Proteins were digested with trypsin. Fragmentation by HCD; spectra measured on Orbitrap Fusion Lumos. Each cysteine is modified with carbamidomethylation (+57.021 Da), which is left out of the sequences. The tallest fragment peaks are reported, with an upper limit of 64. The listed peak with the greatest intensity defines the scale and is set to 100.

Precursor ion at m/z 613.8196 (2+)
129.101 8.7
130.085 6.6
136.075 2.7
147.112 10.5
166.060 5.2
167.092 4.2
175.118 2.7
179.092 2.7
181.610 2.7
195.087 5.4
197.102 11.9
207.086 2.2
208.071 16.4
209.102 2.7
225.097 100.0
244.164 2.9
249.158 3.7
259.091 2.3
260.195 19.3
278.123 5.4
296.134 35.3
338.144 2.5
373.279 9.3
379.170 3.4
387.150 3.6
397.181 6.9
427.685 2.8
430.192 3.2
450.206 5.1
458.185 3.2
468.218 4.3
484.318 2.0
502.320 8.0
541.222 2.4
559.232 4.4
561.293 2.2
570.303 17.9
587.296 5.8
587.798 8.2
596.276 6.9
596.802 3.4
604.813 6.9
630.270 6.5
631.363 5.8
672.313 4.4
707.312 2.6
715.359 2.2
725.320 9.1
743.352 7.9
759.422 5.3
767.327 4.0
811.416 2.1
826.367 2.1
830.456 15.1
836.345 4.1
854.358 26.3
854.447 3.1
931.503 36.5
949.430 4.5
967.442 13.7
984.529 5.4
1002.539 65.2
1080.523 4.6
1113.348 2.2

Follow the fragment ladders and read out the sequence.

Precursor m/z 613.8196 at 2+ works out to 1225.625 Da neutral mass.

y series | from C-terminus | start H2O + H+ (19.018):
y1 147.112: +128.094 = K
y2 260.195: +113.083 = L/I
y3 373.279: +113.084 = L/I
y4 502.320: +129.041 = E
y5 631.363: +129.043 = E
y6 759.422: +128.059 = Q
y7 830.456: +71.034 = A
y8 931.503: +101.047 = T
y9 1002.539: +71.036 = A
From the final y ion to the whole peptide (MH+): 224.09 = perhaps H + S (order unknown)

b series read N-terminus first; origin at a proton (1.007):
b2 225.097: +224.090 = perhaps H + S (order unknown)
b3 296.134: +71.037 = A
b4 397.181: +101.047 = T
b5 468.218: +71.037 = A
b6 596.276: +128.058 = Q
b7 725.320: +129.044 = E
b8 854.358: +129.038 = E
b9 967.442: +113.084 = L/I
b10 1080.523: +113.081 = L/I
Last b ion to MH+ minus water: 128.10 = K

Combined: (224.090 Da)ATAQEELLK. These steps give only the mass of each gap. I and L are not distinguished.

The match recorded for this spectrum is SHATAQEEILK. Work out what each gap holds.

- SH: calculated 224.091, observed 224.090
Total: 1225.630 Da calculated, 1225.625 Da from the precursor.

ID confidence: almost certain
Annotation: 147.11 (y1), 260.20 (y2), 373.28 (y3), 502.32 (y4), 631.36 (y5), 759.42 (y6), 830.46 (y7), 931.50 (y8), 1002.54 (y9), 570.30 (y10^2), 225.10 (b2), 296.13 (b3), 397.18 (b4), 468.22 (b5), 596.28 (b6), 725.32 (b7), 854.36 (b8), 427.69 (b8^2), 967.44 (b9), 1080.52 (b10), 129.10 (y1-H2O), 130.09 (y1-NH3), 984.53 (y9-H2O), 561.29 (y10-H2O^2), 207.09 (b2-H2O), 278.12 (b3-H2O), 379.17 (b4-H2O), 450.21 (b5-H2O), 707.31 (b7-H2O), 836.35 (b8-H2O), 949.43 (b9-H2O), 197.10 (a2), 826.37 (a8), 604.81 (prec-H2O^2), 209.10 (int. HA), 259.09 (int. EE), 387.15 (int. QEE), 430.19 (int. TAQE), 458.19 (int. AQEE)